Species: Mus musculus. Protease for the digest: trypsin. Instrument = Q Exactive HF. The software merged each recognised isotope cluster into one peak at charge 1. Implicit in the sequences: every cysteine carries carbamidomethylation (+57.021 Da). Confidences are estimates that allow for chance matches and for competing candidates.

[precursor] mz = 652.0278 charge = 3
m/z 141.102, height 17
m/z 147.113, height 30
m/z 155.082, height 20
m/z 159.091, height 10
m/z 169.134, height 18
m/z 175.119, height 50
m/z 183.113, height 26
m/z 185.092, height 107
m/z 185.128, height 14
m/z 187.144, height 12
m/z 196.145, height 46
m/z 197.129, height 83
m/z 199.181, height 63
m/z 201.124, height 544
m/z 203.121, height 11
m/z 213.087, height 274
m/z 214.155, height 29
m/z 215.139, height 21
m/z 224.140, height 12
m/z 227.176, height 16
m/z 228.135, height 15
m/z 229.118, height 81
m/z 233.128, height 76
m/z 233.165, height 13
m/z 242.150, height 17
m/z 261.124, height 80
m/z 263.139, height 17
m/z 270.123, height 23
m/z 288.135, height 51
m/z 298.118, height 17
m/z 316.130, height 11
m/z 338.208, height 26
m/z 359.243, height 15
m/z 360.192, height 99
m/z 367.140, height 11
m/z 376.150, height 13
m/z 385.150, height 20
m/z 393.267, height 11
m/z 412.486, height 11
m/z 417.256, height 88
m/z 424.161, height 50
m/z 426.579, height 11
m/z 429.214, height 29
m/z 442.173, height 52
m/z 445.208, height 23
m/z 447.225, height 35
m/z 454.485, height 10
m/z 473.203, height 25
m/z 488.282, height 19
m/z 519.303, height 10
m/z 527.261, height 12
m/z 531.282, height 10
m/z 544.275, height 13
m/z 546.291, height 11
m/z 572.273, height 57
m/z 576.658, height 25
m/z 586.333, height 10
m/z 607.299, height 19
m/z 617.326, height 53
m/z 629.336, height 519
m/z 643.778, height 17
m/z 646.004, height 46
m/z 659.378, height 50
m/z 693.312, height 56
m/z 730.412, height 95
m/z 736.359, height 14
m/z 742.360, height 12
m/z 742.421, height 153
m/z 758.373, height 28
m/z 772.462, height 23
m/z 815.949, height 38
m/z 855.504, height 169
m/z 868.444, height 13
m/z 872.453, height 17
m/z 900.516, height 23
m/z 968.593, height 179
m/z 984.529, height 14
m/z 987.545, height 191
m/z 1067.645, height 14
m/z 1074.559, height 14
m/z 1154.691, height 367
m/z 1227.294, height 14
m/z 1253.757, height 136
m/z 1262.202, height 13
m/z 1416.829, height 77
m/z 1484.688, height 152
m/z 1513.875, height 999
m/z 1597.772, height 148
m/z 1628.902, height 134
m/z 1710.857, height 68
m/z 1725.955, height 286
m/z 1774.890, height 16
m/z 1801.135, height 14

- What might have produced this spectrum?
  DLPDPYVSVLLLPDKNR, probability 99%

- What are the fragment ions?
  175.119 (y1+) | 185.092 (PD-CO internal) | 199.181 (LL-CO internal) | 201.124 (a2+) | 213.087 (PD internal) | 227.176 (LL internal) | 229.118 (b2+) | 233.128 (PY-CO internal) | 261.124 (PY internal) | 263.139 (YV internal) | 360.192 (PYV internal) | 376.150 (DPY internal) | 417.256 (y3+) | 447.225 (PYVS internal) | 473.203 (PDPY internal) | 546.291 (PYVSV internal) | 572.273 (PDPYV internal) | 629.336 (y5+) | 659.378 (PYVSVL internal) | 742.421 (y6+) | 855.504 (y7+) | 968.593 (y8+) | 1154.691 (y10+) | 1253.757 (y11+) | 1416.829 (y12+) | 1513.875 (y13+) | 1628.902 (y14+) | 1725.955 (y15+)

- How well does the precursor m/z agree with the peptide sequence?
  The mass error is +2.3 ppm, as the calculated m/z is 652.0263.

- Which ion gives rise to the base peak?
  The signal at m/z 1513.875 corresponds to y13+, namely the last 13 residues (PYVSVLLLPDKNR), charge 1+.

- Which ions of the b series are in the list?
  b2.